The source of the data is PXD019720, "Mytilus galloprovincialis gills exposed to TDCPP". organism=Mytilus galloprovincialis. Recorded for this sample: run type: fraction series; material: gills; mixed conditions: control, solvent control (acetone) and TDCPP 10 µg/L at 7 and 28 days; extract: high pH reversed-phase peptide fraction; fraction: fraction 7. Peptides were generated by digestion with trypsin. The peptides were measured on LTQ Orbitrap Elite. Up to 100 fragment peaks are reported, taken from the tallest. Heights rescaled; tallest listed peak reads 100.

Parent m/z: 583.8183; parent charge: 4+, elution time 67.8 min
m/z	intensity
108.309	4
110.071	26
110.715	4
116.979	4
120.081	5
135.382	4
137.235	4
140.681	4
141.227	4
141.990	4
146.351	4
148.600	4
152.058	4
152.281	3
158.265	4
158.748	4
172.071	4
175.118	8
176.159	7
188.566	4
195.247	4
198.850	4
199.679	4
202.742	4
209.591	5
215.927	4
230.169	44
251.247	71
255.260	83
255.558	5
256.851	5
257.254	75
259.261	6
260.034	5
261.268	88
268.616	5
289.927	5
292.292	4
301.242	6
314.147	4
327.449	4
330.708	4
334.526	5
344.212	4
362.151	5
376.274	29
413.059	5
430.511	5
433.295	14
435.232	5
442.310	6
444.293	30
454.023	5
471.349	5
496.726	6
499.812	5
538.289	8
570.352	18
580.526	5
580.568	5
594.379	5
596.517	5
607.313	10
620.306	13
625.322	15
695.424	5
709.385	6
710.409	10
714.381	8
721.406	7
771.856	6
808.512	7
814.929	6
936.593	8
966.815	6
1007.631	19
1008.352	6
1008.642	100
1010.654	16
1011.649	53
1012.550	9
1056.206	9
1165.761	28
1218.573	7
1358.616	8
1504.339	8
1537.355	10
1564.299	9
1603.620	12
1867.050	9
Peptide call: (+229.16)-NHGSLVGDGIINNNQHGK(+229.16)
Est. probability: 90%
Runners-up: none in contention
PTMs: a TMT 6/10/11-plex tag on the N-terminus and a TMT 6/10/11-plex tag on K18
Chemical formula: C93[13C]8H164N30[15N]2O31
Monoisotopic mass: 2331.2449 Da
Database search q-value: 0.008
Protein match: Putative C1q domain containing protein MgC1q9 (MgC1q9, F0V446)
Position in protein: 145-162
Residues whose order the peaks leave open: H2-G3, L5-Q15
Ion assignments:
m/z 110.07: immonium H
m/z 230.17: cleaved tag
m/z 344.21: b1
m/z 376.27: y1
m/z 433.30: y2
m/z 538.29: b3
m/z 570.35: y3
m/z 607.31: b4-H2O
m/z 625.32: b4